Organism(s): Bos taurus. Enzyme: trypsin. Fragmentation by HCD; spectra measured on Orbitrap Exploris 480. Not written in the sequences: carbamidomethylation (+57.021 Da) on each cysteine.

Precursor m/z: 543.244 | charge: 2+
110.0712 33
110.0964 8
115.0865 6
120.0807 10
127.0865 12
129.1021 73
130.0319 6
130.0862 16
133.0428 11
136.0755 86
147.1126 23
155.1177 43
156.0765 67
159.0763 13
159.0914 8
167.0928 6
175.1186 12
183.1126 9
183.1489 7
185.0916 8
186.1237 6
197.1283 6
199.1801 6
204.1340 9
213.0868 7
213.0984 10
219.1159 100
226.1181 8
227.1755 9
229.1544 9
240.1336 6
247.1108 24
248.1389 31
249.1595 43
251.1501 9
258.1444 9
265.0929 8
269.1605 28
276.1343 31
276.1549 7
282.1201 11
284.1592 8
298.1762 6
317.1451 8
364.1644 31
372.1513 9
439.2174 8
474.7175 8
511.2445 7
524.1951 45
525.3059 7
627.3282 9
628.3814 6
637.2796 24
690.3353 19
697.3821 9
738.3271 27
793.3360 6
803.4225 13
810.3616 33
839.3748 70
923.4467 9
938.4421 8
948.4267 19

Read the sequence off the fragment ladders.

From precursor m/z 543.244 and charge 2+, the neutral mass comes to 1084.473 Da.

y series, read from the C-terminus, starting from water plus a proton (19.018):
y1 147.1126: +128.0948 = K
y2 204.1340: +57.0214 = G
y3 364.1644: +160.0304 = C(+57.02)
y4 524.1951: +160.0307 = C(+57.02)
y5 637.2796: +113.0845 = L/I
y6 738.3271: +101.0475 = T
y7 839.3748: +101.0477 = T
y8 938.4421: +99.0673 = V
From: last y ion; to: whole peptide (MH+); difference: 147.04 = M(+15.99)

With a calculated mass of 1084.472 Da, M(ox)VTTLCCGK is the matched peptide. These steps cannot tell L from I.

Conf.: 0.99
Peak assignments: 219.1159 is a2, 129.1021 is y1-H2O, 839.3748 is y7, 524.1951 is y4, 364.1644 is y3, 738.3271 is y6, 247.1108 is b2, 637.2796 is y5, 147.1126 is y1, 130.0862 is y1-NH3, 133.0428 is imm C(cam), 204.1340 is y2, 183.1126 is b2-CH4SO, 284.1592 is b3-CH4SO, 938.4421 is y8, 511.2445 is precursor-CH4SO++, 186.1237 is y2-H2O